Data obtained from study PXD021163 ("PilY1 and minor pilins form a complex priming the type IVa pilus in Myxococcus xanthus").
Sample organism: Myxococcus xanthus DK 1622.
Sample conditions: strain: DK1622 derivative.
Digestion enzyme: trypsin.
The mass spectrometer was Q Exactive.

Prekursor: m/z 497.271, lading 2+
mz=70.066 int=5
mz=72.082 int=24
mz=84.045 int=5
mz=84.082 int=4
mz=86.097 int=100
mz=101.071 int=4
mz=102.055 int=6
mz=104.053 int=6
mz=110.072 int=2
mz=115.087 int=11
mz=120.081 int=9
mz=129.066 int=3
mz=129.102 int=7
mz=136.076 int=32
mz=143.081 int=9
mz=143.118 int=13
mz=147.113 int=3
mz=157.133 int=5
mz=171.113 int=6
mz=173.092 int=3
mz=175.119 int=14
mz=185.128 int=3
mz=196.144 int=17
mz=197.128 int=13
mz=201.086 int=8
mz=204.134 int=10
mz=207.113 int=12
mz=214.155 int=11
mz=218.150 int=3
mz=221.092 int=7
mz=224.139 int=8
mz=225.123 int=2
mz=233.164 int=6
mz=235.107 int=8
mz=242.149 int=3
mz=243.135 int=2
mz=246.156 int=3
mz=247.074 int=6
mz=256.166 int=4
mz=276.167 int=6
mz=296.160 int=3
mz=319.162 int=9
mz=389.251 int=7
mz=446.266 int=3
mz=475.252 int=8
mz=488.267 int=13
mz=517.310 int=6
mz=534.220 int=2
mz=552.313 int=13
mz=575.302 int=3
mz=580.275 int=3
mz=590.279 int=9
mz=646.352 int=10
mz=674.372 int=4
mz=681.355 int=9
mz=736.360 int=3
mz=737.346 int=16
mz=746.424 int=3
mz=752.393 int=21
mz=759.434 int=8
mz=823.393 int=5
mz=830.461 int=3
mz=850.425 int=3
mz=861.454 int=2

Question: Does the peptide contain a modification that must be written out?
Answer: The answer is no.

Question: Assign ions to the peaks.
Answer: {"175.119": "y_1", "276.167": "y_2", "389.251": "y_3", "552.313": "y_4", "681.355": "y_5", "752.393": "y_6", "242.149": "b_2", "224.139": "b_2-H2O", "225.123": "b_2-NH3", "296.160": "b_3-NH3", "101.071": "a_1", "214.155": "a_2", "488.267": "p-H2O++", "157.133": "LA-CO internal", "173.092": "AE-CO internal", "185.128": "LA internal", "201.086": "AE internal", "84.045": "E-H2O immonium", "86.097": "L/I immonium", "102.055": "E immonium", "136.076": "Y immonium"}

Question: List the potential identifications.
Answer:
1) QLAEYLTR 99%

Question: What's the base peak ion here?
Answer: The annotation at m/z 86.097 is L/I immonium, which stands for the immonium ion of leucine or isoleucine.

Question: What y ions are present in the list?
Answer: y1, y2, y3, y4, y5 and y6.

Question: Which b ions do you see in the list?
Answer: b2.